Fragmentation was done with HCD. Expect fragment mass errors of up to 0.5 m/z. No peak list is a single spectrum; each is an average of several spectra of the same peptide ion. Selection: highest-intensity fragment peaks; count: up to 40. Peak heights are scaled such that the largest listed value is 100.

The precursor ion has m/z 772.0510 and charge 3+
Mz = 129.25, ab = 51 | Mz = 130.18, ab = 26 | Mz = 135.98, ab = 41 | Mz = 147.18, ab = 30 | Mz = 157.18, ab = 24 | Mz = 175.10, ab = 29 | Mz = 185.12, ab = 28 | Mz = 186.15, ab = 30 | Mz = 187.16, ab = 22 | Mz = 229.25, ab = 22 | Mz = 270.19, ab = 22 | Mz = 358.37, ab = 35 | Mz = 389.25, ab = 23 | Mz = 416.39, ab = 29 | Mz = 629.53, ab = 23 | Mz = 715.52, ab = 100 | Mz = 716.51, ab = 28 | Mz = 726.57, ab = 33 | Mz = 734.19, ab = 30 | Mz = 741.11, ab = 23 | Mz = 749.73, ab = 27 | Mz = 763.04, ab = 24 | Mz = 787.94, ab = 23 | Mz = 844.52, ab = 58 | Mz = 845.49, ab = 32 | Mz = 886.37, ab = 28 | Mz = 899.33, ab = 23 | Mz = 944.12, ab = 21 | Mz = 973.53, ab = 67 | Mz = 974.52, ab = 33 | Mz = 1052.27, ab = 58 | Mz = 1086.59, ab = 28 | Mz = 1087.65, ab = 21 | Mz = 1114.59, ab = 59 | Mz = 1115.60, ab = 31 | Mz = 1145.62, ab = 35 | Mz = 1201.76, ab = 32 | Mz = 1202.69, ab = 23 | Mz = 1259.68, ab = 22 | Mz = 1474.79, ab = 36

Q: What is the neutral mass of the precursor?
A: Subtract 1.00728 from the m/z and multiply the result by 3: 2313.131 Da.

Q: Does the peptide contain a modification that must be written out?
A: Yes. Modification(s): carbamidomethylation on C10.

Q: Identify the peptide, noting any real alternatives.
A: GGPPGDLFVC[Carbamidomethyl]LDIEEPSDIKR
Assignment confidence: firm

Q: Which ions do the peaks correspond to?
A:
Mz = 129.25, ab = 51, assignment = unassigned | Mz = 130.18, ab = 26, assignment = unassigned | Mz = 135.98, ab = 41, assignment = unassigned | Mz = 147.18, ab = 30, assignment = unassigned | Mz = 157.18, ab = 24, assignment = y1-H2O | Mz = 175.10, ab = 29, assignment = y1 | Mz = 185.12, ab = 28, assignment = unassigned | Mz = 186.15, ab = 30, assignment = unassigned | Mz = 187.16, ab = 22, assignment = unassigned | Mz = 229.25, ab = 22, assignment = unassigned | Mz = 270.19, ab = 22, assignment = unassigned | Mz = 358.37, ab = 35, assignment = y6^2 | Mz = 389.25, ab = 23, assignment = unassigned | Mz = 416.39, ab = 29, assignment = y3 | Mz = 629.53, ab = 23, assignment = unassigned | Mz = 715.52, ab = 100, assignment = y6 | Mz = 716.51, ab = 28, assignment = y6+i | Mz = 726.57, ab = 33, assignment = unassigned | Mz = 734.19, ab = 30, assignment = y19^3 | Mz = 741.11, ab = 23, assignment = unassigned | Mz = 749.73, ab = 27, assignment = unassigned | Mz = 763.04, ab = 24, assignment = unassigned | Mz = 787.94, ab = 23, assignment = unassigned | Mz = 844.52, ab = 58, assignment = y7 | Mz = 845.49, ab = 32, assignment = y7+i | Mz = 886.37, ab = 28, assignment = unassigned | Mz = 899.33, ab = 23, assignment = unassigned | Mz = 944.12, ab = 21, assignment = unassigned | Mz = 973.53, ab = 67, assignment = y8 | Mz = 974.52, ab = 33, assignment = y8+i | Mz = 1052.27, ab = 58, assignment = y18^2 | Mz = 1086.59, ab = 28, assignment = y9 | Mz = 1087.65, ab = 21, assignment = y9+i | Mz = 1114.59, ab = 59, assignment = unassigned | Mz = 1115.60, ab = 31, assignment = unassigned | Mz = 1145.62, ab = 35, assignment = unassigned | Mz = 1201.76, ab = 32, assignment = y10 | Mz = 1202.69, ab = 23, assignment = y10+i | Mz = 1259.68, ab = 22, assignment = unassigned | Mz = 1474.79, ab = 36, assignment = y12

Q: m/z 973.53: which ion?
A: Peak m/z 973.53 -> y8: the last 8 residues (EEPSDIKR), charge 1+.

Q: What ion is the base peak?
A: The peak at m/z 715.52 belongs to y6, i.e. the last 6 residues (PSDIKR), charge 1+.

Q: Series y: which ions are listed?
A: y1, y3, y6, y7, y8, y9, y10, y12, y18 and y19.